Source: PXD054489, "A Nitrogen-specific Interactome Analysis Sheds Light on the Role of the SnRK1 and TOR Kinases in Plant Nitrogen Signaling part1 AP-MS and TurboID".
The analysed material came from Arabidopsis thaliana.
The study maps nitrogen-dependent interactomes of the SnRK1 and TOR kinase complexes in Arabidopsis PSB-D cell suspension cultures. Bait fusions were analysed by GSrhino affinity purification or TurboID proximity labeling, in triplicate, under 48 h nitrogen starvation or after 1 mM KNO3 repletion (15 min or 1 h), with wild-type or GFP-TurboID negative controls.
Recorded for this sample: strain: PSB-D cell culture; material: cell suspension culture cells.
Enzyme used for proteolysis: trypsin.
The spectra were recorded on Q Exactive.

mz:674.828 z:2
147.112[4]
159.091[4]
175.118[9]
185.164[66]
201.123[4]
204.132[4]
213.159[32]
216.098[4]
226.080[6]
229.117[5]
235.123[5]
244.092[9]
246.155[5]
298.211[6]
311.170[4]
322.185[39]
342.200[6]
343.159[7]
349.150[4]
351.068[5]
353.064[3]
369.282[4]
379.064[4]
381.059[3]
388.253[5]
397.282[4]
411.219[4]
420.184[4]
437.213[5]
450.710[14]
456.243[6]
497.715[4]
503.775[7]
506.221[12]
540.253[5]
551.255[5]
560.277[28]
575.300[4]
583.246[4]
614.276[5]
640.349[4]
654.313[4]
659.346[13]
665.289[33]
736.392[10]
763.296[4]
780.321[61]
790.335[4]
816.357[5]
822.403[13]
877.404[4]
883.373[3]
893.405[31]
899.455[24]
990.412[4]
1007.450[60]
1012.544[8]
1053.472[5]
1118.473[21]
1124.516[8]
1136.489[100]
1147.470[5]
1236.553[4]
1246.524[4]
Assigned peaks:
175.118: y1
322.185: y2
437.213: y3
551.255: y4
780.321: y6
893.405: y7
1007.450: y8
1136.489: y9
213.159: b2
342.200: b3
456.243: b4
420.184: y3-NH3
763.296: y6-NH3
990.412: y8-NH3
1118.473: y9-H2O
185.164: a2
201.123: internal VE-CO
216.098: internal EN-CO
226.080: internal EN-H2O
229.117: internal VE
244.092: internal EN
343.159: internal VEN
Putative IDs:
1. LVENLDNNDFR, probability 99%
Modified residues: none | Elemental formula: C57H89N17O21 | Calculated mass: 1347.6419 Da | Backbone bonds with an ion: 8 of 10 | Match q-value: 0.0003 | Order taken from the database: L1-V2, D6-N7